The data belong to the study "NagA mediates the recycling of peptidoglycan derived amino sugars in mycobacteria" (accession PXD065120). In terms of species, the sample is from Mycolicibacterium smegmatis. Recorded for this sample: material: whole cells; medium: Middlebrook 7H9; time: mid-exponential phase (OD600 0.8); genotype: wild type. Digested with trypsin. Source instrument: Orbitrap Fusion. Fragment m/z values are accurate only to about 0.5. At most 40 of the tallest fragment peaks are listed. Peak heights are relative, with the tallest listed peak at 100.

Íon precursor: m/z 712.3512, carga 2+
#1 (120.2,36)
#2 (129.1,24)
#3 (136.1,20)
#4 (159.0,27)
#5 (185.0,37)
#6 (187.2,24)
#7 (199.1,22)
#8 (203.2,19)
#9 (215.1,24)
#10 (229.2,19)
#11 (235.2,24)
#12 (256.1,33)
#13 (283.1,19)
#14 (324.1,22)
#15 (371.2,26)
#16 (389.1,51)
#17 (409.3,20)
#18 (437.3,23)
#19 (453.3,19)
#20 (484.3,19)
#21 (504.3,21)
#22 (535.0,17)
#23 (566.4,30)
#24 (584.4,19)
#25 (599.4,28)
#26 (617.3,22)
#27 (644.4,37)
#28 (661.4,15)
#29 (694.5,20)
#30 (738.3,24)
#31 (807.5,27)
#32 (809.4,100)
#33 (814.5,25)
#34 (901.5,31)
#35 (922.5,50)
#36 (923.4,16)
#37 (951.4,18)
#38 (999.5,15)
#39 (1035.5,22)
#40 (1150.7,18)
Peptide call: DSADLLAAYELDK [0.99]
Elemental formula: C62H98N14O24 | Theoretical neutral mass: 1422.6878 Da | Matched intensity: 45% | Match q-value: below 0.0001 | Protein: Maltokinase (mak, A0R6D9) | Location: 401-413 | Precursor neutral mass: 1422.688 Da
Peaks accounted for:
#1 (120.2,36) (unassigned)
#2 (129.1,24) (y1-H2O)
#3 (136.1,20) (imm. Y)
#4 (159.0,27) (unassigned)
#5 (185.0,37) (b2-H2O)
#6 (187.2,24) (unassigned)
#7 (199.1,22) (unassigned)
#8 (203.2,19) (b2)
#9 (215.1,24) (unassigned)
#10 (229.2,19) (unassigned)
#11 (235.2,24) (unassigned)
#12 (256.1,33) (b3-H2O)
#13 (283.1,19) (unassigned)
#14 (324.1,22) (unassigned)
#15 (371.2,26) (b4-H2O)
#16 (389.1,51) (b4)
#17 (409.3,20) (unassigned)
#18 (437.3,23) (unassigned)
#19 (453.3,19) (unassigned)
#20 (484.3,19) (b5-H2O)
#21 (504.3,21) (y4)
#22 (535.0,17) (unassigned)
#23 (566.4,30) (unassigned)
#24 (584.4,19) (unassigned)
#25 (599.4,28) (unassigned)
#26 (617.3,22) (unassigned)
#27 (644.4,37) (unassigned)
#28 (661.4,15) (unassigned)
#29 (694.5,20) (unassigned)
#30 (738.3,24) (y6)
#31 (807.5,27) (unassigned)
#32 (809.4,100) (y7)
#33 (814.5,25) (unassigned)
#34 (901.5,31) (unassigned)
#35 (922.5,50) (y8)
#36 (923.4,16) (y8 iso1)
#37 (951.4,18) (unassigned)
#38 (999.5,15) (unassigned)
#39 (1035.5,22) (y9)
#40 (1150.7,18) (y10)